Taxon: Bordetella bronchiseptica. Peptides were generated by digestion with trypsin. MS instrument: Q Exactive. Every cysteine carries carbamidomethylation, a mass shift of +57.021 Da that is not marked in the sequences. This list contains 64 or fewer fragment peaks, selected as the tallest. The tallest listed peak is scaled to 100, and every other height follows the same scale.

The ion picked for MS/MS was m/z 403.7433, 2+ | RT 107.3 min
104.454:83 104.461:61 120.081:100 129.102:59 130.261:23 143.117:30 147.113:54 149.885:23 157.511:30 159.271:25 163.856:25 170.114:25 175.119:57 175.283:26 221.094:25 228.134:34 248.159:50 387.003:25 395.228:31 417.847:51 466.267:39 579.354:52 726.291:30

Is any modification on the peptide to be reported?
No modification to report.

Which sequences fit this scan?
GGIIAFTK, probability 99%

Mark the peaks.
147.11: y_1+; 248.16: y_2+; 395.23: y_3+; 466.27: y_4+; 579.35: y_5+; 228.13: b_3+; 129.10: y_1-H2O+; 120.08: imm(F)